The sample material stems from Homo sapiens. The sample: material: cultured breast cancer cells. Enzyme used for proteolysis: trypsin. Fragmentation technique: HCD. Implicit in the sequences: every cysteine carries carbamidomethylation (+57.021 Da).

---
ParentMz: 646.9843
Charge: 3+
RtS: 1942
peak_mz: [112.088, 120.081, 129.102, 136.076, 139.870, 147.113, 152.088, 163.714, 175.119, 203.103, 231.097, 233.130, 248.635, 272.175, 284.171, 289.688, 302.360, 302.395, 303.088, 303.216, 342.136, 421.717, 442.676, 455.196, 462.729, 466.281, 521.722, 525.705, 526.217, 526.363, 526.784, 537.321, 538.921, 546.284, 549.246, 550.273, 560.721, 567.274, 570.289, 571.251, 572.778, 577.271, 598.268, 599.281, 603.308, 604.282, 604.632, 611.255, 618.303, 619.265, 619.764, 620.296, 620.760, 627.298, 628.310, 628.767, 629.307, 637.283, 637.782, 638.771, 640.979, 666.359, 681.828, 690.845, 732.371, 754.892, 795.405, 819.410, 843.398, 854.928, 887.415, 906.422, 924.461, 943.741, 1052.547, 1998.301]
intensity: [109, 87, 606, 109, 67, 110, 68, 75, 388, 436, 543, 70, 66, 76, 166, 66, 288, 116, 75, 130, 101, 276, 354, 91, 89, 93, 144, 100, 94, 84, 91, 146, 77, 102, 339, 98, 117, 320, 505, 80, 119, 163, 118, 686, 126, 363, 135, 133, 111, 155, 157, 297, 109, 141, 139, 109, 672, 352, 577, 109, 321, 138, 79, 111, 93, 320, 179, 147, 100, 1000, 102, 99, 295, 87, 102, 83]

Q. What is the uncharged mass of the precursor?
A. From (m/z − 1.00728) × 3 we get 1937.931 Da.

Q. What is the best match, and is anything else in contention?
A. TEAEKQAEKEEAEYRK
Certainty: very high
Also possible: n/a

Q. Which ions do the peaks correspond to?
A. {"y1": 147.113, "y2": 303.216, "y3": 466.281, "y5": 666.359, "y6": 795.405, "y7²⁺": 462.729, "y8": 1052.547, "y11²⁺": 690.845, "y12²⁺": 754.892, "y13²⁺": 819.410, "y14²⁺": 854.928, "y14³⁺": 570.289, "b2": 231.097, "b8": 887.415, "b10²⁺": 572.778, "y1-H2O": 129.102, "y7-H2O": 906.422, "y10-NH3²⁺": 618.303, "y11-H2O²⁺": 681.828, "a2": 203.103, "precursor-H2O³⁺": 640.979, "imm(R-NH3)": 112.088, "imm(Y)": 136.076}